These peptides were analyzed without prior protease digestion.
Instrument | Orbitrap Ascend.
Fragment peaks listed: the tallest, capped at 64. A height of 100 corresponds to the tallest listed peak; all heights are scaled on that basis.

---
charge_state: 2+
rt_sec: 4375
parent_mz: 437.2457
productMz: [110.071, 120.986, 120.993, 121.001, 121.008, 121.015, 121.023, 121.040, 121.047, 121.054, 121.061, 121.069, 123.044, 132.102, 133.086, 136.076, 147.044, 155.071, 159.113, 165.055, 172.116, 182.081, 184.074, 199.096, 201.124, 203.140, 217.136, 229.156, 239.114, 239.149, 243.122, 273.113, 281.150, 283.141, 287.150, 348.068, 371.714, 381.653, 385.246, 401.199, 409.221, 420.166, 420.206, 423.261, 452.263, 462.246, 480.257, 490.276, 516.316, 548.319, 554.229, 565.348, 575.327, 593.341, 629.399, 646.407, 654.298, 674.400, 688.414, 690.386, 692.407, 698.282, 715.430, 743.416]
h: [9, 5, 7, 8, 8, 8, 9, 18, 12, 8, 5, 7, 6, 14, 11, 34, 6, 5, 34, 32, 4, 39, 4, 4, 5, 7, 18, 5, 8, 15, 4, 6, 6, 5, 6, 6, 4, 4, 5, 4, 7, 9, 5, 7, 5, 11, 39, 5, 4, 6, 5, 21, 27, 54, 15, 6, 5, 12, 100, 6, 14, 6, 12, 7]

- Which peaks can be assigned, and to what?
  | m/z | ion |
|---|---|
| 182.081 | y1 |
| 281.150 | y2 |
| 239.114 | b2 |
| 409.221 | b4 |
| 480.257 | b5 |
| 593.341 | b6 |
| 692.407 | b7 |
| 462.246 | b5-H2O |
| 575.327 | b6-H2O |
| 674.400 | b7-H2O |
| 452.263 | a5 |
| 565.348 | a6 |
| 110.071 | immonium H |
| 136.076 | immonium Y |

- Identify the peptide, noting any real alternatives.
  * HTGLALVY (0.99)

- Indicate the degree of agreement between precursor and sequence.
  The m/z should be 437.2451 in theory, so the error is +1.4 ppm.

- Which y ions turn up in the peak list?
  y1 and y2.

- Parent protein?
  von Willebrand factor A domain-containing protein 1 (VWA1, Q6PCB0), residues 112 to 119.

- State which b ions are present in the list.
  b2, b4, b5, b6 and b7.